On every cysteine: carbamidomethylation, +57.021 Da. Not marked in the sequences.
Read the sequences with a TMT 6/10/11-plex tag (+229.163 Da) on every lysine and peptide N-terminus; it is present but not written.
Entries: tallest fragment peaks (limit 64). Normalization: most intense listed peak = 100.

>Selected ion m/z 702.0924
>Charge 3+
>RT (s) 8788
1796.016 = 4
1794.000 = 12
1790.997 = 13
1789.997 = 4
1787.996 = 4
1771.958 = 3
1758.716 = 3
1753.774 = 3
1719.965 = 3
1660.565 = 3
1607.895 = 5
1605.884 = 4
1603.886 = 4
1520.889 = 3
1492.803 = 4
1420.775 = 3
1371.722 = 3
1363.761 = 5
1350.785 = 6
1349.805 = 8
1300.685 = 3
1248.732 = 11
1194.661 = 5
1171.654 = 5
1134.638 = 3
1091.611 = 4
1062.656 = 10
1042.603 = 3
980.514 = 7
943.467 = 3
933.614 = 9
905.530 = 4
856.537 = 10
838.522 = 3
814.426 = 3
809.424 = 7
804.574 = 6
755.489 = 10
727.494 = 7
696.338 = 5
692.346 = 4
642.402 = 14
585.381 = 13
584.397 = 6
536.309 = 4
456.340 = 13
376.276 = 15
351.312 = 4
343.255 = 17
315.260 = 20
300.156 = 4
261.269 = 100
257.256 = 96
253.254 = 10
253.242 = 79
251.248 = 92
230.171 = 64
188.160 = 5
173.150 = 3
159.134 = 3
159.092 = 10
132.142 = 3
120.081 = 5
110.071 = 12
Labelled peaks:
cleaved tag	230.171
a_1	315.260
b_1	343.255
y_1	376.276
b_4	642.402
b_2	456.340
b_3	585.381
y_6	1248.732
imm W	159.092
y_5	1062.656
b_6	856.537
b_5	755.489
y_4	933.614
y_7	1349.805
a_5	727.494
y_3	804.574
b_8	1171.654
internal LEG	300.156
b_9	1300.685
b_7	1042.603
b_10	1371.722
b_6-H2O	838.522
Candidate peptides: {"ILEGITWEEAKK": 0.99}
Modified residues: only the fixed ones | Elemental formula: C89[13C]12H165N18[15N]3O26 | Error: +0.3 ppm | Intensity explained: 32% | Bond coverage: 11 of 11 | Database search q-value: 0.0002 | Protein match: Adducin (MGAL_10B092214, A0A8B6HF54) | Species: Mytilus galloprovincialis

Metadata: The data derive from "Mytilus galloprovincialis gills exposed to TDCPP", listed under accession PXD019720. organism=Mytilus galloprovincialis. Conditions of this sample: run type: fraction series; material: gills; mixed conditions: control, solvent control (acetone) and TDCPP 10 µg/L at 7 and 28 days; extract: high pH reversed-phase peptide fraction; fraction: fraction 6. The digesting enzyme was trypsin. The spectra were recorded on LTQ Orbitrap Elite.